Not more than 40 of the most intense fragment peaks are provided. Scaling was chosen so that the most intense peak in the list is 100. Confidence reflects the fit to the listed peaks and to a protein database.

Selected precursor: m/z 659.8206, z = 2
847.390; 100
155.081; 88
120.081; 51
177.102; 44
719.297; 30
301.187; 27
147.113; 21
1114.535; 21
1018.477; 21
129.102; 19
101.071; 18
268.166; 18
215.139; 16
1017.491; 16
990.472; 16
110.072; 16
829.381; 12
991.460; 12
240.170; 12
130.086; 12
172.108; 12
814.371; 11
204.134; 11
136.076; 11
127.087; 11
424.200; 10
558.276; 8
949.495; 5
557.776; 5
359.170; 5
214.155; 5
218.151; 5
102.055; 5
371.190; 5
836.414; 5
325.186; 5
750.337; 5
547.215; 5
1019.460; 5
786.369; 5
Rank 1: GFPGLPGPSGEPGK plus a sodium ion in place of a proton (+21.982 Da), site not determined (fairly confident, 90%)
Matched peaks: immonium F (120.08) | internal PG-CO (127.09) | y1-H2O (129.10) | y1-NH3 (130.09) | y1 (147.11) | internal PG (155.08) | a2 (177.10) | y2 (204.13) | internal PGL (268.17) | y3 (301.19) | internal GLPG (325.19) | b4 (359.17) | y9++ (424.20) | internal PGPSGE[+21.9819] (547.22) | y12++ (557.78) | y8 (750.34) | y9-H2O (829.38) | y9 (847.39) | y11 (1017.49) | y12 (1114.54)

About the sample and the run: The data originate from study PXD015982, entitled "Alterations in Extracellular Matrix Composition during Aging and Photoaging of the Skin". The sample was taken from Homo sapiens. The sample: material: skin, forearm (sun-exposed). Proteolysis was carried out with trypsin. What were the spectra measured on? LTQ Orbitrap Velos.